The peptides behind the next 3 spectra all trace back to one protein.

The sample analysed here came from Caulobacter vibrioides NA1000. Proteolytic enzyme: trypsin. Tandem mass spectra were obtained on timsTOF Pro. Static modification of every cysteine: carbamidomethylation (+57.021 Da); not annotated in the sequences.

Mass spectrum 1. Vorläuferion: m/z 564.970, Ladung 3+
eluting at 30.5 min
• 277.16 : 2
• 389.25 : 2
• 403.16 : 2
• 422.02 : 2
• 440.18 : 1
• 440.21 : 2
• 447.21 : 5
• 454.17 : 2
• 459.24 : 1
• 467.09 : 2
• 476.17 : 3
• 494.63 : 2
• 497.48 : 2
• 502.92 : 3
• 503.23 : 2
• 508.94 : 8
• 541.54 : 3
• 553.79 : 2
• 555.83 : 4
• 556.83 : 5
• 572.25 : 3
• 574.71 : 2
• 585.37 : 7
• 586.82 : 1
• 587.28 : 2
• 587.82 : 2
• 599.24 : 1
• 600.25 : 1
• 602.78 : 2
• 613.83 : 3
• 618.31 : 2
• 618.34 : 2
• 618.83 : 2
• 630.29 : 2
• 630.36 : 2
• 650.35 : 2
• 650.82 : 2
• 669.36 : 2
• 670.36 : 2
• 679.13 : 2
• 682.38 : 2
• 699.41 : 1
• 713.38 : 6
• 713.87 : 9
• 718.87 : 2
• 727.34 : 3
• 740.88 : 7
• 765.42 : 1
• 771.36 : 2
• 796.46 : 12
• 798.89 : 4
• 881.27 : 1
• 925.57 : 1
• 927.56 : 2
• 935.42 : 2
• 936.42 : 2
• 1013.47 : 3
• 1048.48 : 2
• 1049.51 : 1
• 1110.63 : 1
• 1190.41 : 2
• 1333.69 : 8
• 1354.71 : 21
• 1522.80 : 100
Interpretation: AVPAEDWKPNPVLTR (99%)
Fragment matches: y3 at 389.25 | y5 at 585.37 | y6 at 699.41 | y7 at 796.46 | y9 at 1110.63 | y9++ at 555.83 | y11 at 1354.71 | y12++ at 713.38 | y13 at 1522.80 | y6-NH3 at 682.38 | int(PAEDW) at 599.24 | int(PAEDWK) at 727.34

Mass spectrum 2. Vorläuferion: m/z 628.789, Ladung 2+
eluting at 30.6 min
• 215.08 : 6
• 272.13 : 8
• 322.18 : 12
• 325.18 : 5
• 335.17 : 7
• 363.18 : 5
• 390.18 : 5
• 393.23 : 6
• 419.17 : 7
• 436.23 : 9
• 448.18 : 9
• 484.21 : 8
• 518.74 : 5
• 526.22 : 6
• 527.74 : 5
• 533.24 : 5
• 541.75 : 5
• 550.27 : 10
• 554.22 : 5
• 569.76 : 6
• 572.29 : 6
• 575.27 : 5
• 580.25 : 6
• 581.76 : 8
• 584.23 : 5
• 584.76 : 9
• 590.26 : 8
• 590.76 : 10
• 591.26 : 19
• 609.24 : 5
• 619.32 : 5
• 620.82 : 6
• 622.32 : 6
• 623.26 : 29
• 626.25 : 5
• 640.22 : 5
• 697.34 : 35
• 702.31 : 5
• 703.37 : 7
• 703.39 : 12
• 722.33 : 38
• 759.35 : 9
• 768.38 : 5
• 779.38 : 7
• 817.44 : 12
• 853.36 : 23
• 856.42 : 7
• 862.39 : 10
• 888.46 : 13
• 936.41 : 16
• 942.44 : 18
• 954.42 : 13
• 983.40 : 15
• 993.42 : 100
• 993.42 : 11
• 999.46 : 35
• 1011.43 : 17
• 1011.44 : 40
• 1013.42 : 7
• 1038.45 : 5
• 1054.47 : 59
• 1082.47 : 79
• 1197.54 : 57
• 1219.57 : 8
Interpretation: DAHPMAVMTGAVG (99%)
Fragment matches: b6 at 623.26 | b7 at 722.33 | b8 at 853.36 | b9 at 954.42 | b10 at 1011.44 | b11 at 1082.47 | b11++ at 541.75 | b9-H2O at 936.41 | b10-H2O at 993.42

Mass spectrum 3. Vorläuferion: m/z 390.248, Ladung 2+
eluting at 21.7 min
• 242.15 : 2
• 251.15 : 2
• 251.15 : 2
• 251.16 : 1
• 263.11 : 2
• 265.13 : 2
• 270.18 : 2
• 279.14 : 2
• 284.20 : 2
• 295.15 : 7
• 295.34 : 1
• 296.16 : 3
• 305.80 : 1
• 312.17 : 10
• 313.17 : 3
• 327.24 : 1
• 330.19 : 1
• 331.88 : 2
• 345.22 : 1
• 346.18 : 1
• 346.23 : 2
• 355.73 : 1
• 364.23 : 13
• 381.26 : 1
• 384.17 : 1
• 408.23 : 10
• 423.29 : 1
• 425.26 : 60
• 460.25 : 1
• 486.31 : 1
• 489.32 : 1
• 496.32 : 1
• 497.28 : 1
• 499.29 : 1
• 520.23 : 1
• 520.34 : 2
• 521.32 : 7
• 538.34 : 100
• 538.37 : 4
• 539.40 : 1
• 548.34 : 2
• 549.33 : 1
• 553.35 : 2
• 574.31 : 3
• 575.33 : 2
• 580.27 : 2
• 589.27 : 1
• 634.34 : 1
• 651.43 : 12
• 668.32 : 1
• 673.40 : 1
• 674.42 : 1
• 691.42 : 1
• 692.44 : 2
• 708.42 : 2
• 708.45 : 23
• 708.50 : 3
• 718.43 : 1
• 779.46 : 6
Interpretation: AGILLHR (99%)
Fragment matches: y2 at 312.17 | y3 at 425.26 | y4 at 538.34 | y5 at 651.43 | y6 at 708.45 | b3 at 242.15 | y2-NH3 at 295.15 | y3-NH3 at 408.23 | y4-NH3 at 521.32 | y6-NH3 at 691.42 | int(GIL) at 284.20 | int(LLH) at 364.23

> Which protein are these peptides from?
Citrate synthase (CCNA_01983, A0A0H3C985).

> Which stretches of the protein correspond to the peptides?
AGILLHR (63-69), DAHPMAVMTGAVG (127-139), AVPAEDWKPNPVLTR (203-217).

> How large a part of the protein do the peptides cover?
35 of 426 amino acid residues (8%).